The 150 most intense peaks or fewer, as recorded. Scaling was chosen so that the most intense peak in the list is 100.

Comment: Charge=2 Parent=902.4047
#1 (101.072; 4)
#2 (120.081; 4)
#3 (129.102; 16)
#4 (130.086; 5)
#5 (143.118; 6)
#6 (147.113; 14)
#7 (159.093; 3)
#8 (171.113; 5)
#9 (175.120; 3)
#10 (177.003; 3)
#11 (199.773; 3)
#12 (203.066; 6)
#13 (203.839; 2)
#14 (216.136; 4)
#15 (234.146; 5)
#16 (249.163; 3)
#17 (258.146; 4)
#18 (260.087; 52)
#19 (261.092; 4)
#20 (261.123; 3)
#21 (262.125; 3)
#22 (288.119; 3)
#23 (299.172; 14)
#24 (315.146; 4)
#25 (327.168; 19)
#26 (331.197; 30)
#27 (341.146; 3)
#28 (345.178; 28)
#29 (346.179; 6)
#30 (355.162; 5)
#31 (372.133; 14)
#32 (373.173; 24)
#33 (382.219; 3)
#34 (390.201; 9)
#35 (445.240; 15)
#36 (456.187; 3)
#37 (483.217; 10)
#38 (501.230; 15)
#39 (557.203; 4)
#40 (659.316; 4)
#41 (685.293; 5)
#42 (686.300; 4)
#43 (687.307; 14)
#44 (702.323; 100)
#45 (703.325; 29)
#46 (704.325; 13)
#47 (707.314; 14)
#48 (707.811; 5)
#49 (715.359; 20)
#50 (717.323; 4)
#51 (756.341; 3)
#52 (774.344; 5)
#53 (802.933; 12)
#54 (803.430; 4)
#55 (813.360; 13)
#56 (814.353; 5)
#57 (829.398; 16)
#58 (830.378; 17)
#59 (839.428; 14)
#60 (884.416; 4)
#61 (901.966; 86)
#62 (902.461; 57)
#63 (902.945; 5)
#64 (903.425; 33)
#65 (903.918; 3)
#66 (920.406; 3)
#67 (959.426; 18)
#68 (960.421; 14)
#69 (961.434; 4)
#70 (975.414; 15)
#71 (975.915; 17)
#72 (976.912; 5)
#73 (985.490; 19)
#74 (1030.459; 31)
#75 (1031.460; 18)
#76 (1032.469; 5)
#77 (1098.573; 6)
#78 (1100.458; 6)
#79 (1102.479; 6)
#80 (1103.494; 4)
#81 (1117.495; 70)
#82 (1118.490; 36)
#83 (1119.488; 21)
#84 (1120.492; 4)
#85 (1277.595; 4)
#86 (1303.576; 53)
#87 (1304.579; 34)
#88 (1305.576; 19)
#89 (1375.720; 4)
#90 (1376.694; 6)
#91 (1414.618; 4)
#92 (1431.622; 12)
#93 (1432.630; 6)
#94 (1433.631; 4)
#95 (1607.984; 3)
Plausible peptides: {"SDGLQWSAEQPC(cam)NPSK": "99%"}
Modifications: carbamidomethylation on C12 | Calculated monoisotopic mass: 1802.7894 Da | Intensity explained: 67% | Cleavages seen: 13 of 15 | Taxon: Homo sapiens | Observed mass: 1802.795 Da
Fragment annotation: 101.072 = immonium Q | 129.102 = y(1)-H2O | 130.086 = y(1)-NH3 | 143.118 = internal-GL-CO | 147.113 = y(1) | 159.093 = immonium W | 171.113 = internal-GL | 203.066 = b(2) | 216.136 = y(2)-H2O | 234.146 = y(2) | 260.087 = b(3) | 261.092 = b(3) iso1 | 288.119 = internal-SAE | 299.172 = internal-GLQ | 315.146 = internal-QW | 331.197 = y(3) | 345.178 = a(4) | 346.179 = a(4) iso1 | 355.162 = b(4)-H2O | 372.133 = internal-PC(cam)N | 373.173 = b(4) | 445.240 = y(4) | 483.217 = b(5)-H2O | 501.230 = b(5) | 659.316 = a(6) | 685.293 = y(6)-NH3 | 686.300 = y(6)-NH3 iso1 | 687.307 = b(6) | 702.323 = y(6) | 703.325 = y(6) iso1 | 704.325 = y(6) iso2 | 707.314 = y(12)-H2O^2 | 707.811 = y(12)-H2O^2 iso1 | 756.341 = b(7)-H2O | 774.344 = b(7) | 813.360 = y(7)-NH3 | 830.378 = y(7) | 959.426 = y(8) | 960.421 = y(8) iso1 | 1030.459 = y(9) | 1031.460 = y(9) iso1 | 1032.469 = y(9) iso2 | 1100.458 = y(10)-NH3 | 1102.479 = b(10) | 1117.495 = y(10) | 1118.490 = y(10) iso1 | 1119.488 = y(10) iso2 | 1120.492 = y(10) iso3 | 1303.576 = y(11) | 1304.579 = y(11) iso1 | 1305.576 = y(11) iso2 | 1414.618 = y(12)-NH3 | 1431.622 = y(12) | 1432.630 = y(12) iso1 | 1433.631 = y(12) iso2

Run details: Source species: Homo sapiens. Experimental condition: material: cell line; strain: IOSE7576. Protein cleavage by trypsin. Fragmentation was done with HCD.